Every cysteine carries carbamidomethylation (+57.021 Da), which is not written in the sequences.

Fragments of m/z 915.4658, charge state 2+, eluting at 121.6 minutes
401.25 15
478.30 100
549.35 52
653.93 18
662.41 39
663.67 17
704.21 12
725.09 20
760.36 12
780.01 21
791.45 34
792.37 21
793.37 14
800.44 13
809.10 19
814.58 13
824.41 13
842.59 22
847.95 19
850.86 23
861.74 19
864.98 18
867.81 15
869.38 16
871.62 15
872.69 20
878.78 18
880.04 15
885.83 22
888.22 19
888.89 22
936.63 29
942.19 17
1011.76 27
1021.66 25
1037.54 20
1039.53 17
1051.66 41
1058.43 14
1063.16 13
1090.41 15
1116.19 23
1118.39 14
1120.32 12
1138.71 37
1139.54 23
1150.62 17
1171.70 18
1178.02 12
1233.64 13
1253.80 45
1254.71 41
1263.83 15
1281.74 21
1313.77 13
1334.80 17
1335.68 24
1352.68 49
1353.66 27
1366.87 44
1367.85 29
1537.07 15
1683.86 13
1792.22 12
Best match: AGFGMLDSFLELAPYAK
Confidence: 0.90
Modifications: none | Share of listed intensity explained: 47% | Protein match: Uracil phosphoribosyltransferase (upp, Q600B3) | Residues: 77-93 | Precursor neutral mass: 1828.917 Da | Order taken from the database: G2-M5, F9-L10, P14-A16
Fragment assignments: y4 478.30, y5 549.35, y6 662.41, y7 791.45, y9 1051.66, y10 1138.71, y11 1253.80, y12 1366.87, y16^2 880.04, b10 1039.53, b12 1281.74, b13 1352.68, b16 1683.86, b11-H2O 1150.62, b13-H2O 1334.80, y7 13C 792.37, y10 13C 1139.54, y11 13C 1254.71, b13 13C 1353.66, y12 13C 1367.85

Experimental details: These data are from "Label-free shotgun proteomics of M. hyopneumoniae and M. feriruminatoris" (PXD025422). Species in the dataset: Mesomycoplasma hyopneumoniae 232 and Mycoplasma feriruminatoris. Conditions of this sample: strain: 232; material: cells; medium: Hayflick medium without glucose with 0.5% sodium pyruvate; time: 48 h growth. Cleaved with trypsin. MS/MS on LTQ Orbitrap Velos, fragmentation by CID. The fragment scans are low resolution (about ±0.5 m/z).